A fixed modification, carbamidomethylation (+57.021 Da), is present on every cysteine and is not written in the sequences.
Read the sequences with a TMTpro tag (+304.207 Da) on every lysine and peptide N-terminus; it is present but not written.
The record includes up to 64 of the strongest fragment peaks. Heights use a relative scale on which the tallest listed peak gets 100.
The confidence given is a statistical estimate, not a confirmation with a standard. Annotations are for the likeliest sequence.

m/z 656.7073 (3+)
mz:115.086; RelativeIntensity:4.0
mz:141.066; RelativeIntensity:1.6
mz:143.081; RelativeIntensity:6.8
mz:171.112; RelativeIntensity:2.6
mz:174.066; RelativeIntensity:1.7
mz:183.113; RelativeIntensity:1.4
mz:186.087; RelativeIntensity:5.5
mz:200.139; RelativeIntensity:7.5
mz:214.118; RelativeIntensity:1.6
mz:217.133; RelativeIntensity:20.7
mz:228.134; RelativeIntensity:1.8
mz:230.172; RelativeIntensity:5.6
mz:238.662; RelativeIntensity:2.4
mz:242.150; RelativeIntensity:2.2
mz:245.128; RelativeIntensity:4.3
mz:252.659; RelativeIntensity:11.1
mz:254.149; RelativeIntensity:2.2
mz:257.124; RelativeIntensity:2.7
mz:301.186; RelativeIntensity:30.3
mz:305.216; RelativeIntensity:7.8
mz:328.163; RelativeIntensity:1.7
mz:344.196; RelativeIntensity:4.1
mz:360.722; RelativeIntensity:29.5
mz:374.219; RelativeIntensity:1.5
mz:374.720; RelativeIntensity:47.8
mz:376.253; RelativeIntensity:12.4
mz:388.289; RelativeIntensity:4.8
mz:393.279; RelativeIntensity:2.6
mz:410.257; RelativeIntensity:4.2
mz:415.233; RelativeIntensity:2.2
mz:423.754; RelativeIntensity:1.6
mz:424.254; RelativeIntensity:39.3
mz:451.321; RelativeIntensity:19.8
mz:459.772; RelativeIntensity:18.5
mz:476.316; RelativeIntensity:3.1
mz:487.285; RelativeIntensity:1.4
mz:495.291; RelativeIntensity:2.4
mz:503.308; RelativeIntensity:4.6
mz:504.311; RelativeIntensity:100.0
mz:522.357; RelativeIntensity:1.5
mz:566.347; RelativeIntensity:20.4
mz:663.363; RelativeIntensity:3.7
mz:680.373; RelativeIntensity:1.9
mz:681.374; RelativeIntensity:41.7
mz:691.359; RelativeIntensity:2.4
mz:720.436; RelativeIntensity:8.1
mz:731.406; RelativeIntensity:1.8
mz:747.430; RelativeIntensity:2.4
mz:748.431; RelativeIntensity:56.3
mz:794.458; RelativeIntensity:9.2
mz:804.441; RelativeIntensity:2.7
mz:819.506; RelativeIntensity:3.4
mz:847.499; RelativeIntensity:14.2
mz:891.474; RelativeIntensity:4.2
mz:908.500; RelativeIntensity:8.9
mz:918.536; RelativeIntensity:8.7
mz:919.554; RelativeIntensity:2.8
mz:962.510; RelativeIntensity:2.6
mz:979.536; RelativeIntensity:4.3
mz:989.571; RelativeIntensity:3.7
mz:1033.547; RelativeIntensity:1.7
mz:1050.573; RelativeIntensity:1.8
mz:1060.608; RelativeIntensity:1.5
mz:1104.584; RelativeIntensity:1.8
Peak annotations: 451.32 = y1 +K | 566.35 = y2 +D | 681.37 = y3 +D | 794.46 = y4 +I | 908.50 = y5 +N | 979.54 = y6 +A | 1050.57 = y7 +A | 376.25 = b1 +A | 504.31 = b2 +Q | 748.43 = b4 +PF | 847.50 = b5 +V | 918.54 = b6 +A | 989.57 = b7 +A | 1060.61 = b8 +A | 663.36 = y3-H2O | 891.47 = y5-NH3 | 962.51 = y6-NH3 | 1033.55 = y7-NH3 | 1104.58 = y8-NH3 | 487.29 = b2-NH3 | 731.41 = b4-NH3 | 476.32 = a2 | 720.44 = a4 | 819.51 = a5 | 115.09 = int(AA-CO) | 143.08 = int(AA) | 171.11 = int(VA) | 186.09 = int(AN) | 200.14 = int(NI-CO) | 214.12 = int(AAA) | 217.13 = int(PF-CO) | 228.13 = int(NI) | 242.15 = int(VAA) | 245.13 = int(PF) | 257.12 = int(AAN) | 328.16 = int(AAAN) | 344.20 = int(PFV) | 415.23 = int(PFVA) | 305.22 = whole tag
Proposed peptide: AQPFVAAANIDDK
ID confidence: 99%
Modifications: only the fixed ones
Molecular formula: C76[13C]14H144N18[15N]4O26
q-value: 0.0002
Neutral mass: 1967.100 Da

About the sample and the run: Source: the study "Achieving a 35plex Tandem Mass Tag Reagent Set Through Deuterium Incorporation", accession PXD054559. The specimen is from Homo sapiens. The proteins had been digested by trypsin. Tandem mass spectra were obtained by HCD.